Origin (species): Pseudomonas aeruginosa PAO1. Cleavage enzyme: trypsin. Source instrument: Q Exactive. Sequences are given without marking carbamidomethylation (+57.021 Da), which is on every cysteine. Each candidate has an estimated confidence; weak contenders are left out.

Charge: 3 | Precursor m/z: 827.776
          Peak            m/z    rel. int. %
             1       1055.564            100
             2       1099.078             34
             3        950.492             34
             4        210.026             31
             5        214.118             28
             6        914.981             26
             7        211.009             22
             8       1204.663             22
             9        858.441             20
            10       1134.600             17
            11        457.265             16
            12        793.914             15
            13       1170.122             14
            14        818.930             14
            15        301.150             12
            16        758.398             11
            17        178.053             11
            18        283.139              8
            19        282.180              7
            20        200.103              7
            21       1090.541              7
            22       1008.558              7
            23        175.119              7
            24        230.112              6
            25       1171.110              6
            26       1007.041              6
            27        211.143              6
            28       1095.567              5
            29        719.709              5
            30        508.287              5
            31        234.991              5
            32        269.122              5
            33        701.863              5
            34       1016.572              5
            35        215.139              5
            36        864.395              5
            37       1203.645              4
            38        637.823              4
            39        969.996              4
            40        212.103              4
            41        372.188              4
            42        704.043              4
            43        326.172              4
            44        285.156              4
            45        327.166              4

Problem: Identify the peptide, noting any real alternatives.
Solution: AAAASPLALEALQSGDATRIEAAQR (prob. 0.99)

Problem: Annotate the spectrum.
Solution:
y1+	175.119
y9++	508.287
y12++	637.823
y13++	701.863
y14++	758.398
y15++	793.914
y16++	858.441
y17++	914.981
y18++	950.492
y19++	1007.041
y20++	1055.564
y21++	1099.078
y22++	1134.600
y23++	1170.122
b3+	214.118
b4+	285.156
b5+	372.188
internal-AQ	200.103
internal-PL	211.143
internal-AAS-H2O	212.103
internal-AAS	230.112
internal-PLA	282.180
internal-AAAS	301.150
internal-AASP	327.166